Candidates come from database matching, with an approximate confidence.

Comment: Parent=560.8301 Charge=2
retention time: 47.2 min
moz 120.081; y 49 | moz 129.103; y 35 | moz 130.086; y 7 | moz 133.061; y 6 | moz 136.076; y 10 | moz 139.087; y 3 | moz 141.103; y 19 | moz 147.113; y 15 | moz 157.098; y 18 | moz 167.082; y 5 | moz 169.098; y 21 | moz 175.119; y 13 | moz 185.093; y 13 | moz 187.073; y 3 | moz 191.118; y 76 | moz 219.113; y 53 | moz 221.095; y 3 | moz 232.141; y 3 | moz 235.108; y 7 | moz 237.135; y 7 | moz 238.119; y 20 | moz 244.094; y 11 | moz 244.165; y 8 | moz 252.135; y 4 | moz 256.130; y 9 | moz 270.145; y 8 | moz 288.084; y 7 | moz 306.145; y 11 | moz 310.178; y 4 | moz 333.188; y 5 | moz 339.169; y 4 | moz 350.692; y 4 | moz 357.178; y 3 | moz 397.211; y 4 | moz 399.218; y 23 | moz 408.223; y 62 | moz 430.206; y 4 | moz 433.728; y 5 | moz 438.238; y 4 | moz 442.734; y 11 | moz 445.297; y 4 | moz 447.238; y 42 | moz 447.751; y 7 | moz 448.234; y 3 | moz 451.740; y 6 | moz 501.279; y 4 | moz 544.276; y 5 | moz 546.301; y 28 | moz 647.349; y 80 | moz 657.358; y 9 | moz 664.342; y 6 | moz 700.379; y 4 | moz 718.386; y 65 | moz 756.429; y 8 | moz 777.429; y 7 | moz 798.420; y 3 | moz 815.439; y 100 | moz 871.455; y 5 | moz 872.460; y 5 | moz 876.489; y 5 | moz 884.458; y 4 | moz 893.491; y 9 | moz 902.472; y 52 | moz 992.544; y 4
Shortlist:
- KVHVIFSYK: 0.90
Elemental formula: C55H85N13O12 | Monoisotopic mass: 1119.6441 Da | Intensity explained: 16% | Source protein: Calreticulin (crt, Q7Z1E6) | Taxon: Bombyx mori | Order not shown by the fragments: none
Fragment ions: 147.11 -> y1+, 310.18 -> y2+, 397.21 -> y3+, 544.28 -> y4+, 657.36 -> y5+, 756.43 -> y6+, 893.49 -> y7+, 992.54 -> y8+, 129.10 -> y1-H2O+, 130.09 -> y1-NH3+, 438.24 -> y7-H2O++, 120.08 -> imm F, 136.08 -> imm Y

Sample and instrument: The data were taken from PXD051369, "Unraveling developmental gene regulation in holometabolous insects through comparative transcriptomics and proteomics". Sample species: Bombyx mori. Sample conditions: material: whole animal; time: pupa, day 3 post-pupation; stage: pupa. Protein cleavage by trypsin. How were the spectra acquired? On Orbitrap Exploris 480, using HCD.